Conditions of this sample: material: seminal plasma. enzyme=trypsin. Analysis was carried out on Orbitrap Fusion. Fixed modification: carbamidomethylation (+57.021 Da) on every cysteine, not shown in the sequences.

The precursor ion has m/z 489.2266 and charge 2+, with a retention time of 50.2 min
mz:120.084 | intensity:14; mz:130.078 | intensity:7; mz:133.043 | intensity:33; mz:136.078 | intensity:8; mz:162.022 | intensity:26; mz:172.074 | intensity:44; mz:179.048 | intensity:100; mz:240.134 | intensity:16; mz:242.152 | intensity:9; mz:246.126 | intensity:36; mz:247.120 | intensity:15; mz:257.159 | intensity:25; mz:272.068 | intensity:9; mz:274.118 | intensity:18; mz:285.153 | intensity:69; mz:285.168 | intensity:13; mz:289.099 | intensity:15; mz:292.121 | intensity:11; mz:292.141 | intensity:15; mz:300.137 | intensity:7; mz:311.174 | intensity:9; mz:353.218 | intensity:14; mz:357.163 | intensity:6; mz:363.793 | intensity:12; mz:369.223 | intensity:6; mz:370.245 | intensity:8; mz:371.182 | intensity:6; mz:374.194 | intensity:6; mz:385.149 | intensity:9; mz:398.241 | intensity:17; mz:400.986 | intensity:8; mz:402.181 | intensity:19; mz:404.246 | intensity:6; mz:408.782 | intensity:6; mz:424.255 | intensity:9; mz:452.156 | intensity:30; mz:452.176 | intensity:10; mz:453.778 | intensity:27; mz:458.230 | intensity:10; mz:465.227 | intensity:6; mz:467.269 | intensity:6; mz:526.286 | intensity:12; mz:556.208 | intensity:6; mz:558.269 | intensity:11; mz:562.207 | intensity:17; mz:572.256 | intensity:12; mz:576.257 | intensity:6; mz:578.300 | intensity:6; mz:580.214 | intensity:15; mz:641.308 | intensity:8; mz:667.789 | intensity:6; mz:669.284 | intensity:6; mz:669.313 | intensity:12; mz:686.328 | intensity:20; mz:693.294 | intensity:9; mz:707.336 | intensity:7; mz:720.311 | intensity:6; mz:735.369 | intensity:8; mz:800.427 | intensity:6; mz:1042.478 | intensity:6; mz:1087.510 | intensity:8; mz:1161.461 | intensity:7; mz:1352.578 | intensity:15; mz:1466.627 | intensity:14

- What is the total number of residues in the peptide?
  Residues: 8.

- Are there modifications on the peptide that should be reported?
  No reportable modification.

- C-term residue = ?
  That is cysteine (C).

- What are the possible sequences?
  {"GNLLQCIC": "99%"}

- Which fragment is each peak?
  - 179.048: y1
- 285.153: b3
- 172.074: b2
- 133.043: C(cam) immonium
- 452.156: y3
- 257.159: a3
- 686.328: b6
- 274.118: y2-H2O
- 398.241: b4
- 562.207: y4-H2O
- 580.214: y4
- 669.313: b6-NH3
- 526.286: b5
- 693.294: y5
- 370.245: a4

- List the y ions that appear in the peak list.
  y1, y3, y4 and y5.